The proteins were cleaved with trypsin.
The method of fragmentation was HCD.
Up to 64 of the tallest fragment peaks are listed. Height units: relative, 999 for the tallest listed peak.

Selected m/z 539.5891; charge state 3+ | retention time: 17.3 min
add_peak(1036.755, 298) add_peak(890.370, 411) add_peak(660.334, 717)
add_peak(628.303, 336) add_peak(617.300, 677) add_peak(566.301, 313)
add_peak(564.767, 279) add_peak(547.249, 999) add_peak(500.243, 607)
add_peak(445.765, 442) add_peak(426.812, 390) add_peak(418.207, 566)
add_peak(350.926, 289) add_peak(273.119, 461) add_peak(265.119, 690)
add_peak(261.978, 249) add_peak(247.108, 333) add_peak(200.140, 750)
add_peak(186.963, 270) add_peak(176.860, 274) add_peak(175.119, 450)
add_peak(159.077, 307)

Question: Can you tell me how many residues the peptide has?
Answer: A total of 13 residues.

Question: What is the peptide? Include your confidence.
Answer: KNEQINDDLENER
Reliability: 99%

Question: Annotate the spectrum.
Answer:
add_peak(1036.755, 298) [unassigned] add_peak(890.370, 411) [unassigned] add_peak(660.334, 717) [y5]
add_peak(628.303, 336) [unassigned] add_peak(617.300, 677) [unassigned] add_peak(566.301, 313) [unassigned]
add_peak(564.767, 279) [unassigned] add_peak(547.249, 999) [y4] add_peak(500.243, 607) [b4]
add_peak(445.765, 442) [unassigned] add_peak(426.812, 390) [unassigned] add_peak(418.207, 566) [y3]
add_peak(350.926, 289) [unassigned] add_peak(273.119, 461) [unassigned] add_peak(265.119, 690) [y4-H2O++]
add_peak(261.978, 249) [unassigned] add_peak(247.108, 333) [unassigned] add_peak(200.140, 750) [unassigned]
add_peak(186.963, 270) [unassigned] add_peak(176.860, 274) [unassigned] add_peak(175.119, 450) [y1]
add_peak(159.077, 307) [unassigned]

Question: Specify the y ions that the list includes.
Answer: y1, y3, y4 and y5.